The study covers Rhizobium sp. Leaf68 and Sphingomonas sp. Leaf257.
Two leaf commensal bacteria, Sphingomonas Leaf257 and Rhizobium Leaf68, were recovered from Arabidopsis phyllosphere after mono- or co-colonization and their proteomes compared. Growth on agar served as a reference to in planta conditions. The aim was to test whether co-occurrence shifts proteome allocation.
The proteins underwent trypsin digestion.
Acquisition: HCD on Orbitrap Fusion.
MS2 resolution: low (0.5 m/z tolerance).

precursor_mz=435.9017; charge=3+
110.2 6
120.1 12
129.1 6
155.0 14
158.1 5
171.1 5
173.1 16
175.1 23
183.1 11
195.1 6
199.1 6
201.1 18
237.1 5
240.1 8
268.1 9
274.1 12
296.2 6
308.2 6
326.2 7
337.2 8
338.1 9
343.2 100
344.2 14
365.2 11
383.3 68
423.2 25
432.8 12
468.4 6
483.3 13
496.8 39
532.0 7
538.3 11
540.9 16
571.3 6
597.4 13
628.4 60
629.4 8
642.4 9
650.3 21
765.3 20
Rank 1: EAIGAVHGLDPAR (confidence 99%)
Monoisotopic mass: 1304.6837 Da; Precursor mass error: -0.3 ppm; Share of listed intensity explained: 63%; Cleavages seen: 9 of 12; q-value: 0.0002; Order not fixed by the main ion series: E1-A2, L9-D10, P11-A12
Assignments: {"Imm-H": 110.2, "y1-NH3": 158.1, "a2": 173.1, "y1": 175.1, "b2-H2O": 183.1, "b2": 201.1, "b3-H2O": 296.2, "y3-NH3": 326.2, "y3": 343.2, "y7^2": 383.3, "y8^2": 432.8, "y9^2": 468.4, "y10^2": 496.8, "y5": 571.3, "y6": 628.4, "y6 13C": 629.4, "y7": 765.3}